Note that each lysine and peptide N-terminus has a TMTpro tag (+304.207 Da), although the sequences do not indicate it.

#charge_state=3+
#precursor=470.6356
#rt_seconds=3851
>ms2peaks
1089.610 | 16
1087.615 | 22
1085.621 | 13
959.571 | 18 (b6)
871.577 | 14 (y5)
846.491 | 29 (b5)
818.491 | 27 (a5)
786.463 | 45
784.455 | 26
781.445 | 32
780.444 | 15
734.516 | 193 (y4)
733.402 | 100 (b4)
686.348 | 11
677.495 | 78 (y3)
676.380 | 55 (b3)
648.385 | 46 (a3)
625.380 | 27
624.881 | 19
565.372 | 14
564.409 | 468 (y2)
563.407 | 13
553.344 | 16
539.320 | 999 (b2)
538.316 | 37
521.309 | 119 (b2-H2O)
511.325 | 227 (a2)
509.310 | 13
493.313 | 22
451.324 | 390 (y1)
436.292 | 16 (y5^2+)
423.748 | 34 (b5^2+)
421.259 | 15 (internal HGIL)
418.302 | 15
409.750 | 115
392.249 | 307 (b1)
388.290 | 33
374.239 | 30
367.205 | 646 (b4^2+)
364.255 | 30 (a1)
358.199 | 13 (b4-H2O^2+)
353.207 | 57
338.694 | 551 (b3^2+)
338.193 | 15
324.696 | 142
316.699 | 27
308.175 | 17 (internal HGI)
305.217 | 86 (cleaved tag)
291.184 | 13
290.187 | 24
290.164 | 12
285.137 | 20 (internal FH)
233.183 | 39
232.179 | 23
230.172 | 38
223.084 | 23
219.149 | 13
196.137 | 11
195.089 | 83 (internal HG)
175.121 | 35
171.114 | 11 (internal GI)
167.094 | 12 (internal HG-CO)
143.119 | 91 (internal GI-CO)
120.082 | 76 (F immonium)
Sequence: SFHGILK
Confidence in the match: 99%
PTMs: only the fixed ones; Elemental formula: C54[13C]14H110N12[15N]4O15; Mass error: +11.5 ppm; Intensity explained: 83%; Source protein: PH and SEC7 domain-containing protein 1 (Psd, Q5DTT2); Residues: 785-791; Taxon: Mus musculus; Neutral mass: 1408.885 Da; Order not shown by the fragments: none

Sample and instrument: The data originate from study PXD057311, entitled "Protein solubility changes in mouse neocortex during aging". The sample comes from Mus musculus. Sample conditions: run type: fraction series; material: neocortex; fraction: basic pH fraction 30. Proteolytic enzyme: trypsin. Acquisition: HCD on Orbitrap Exploris 480.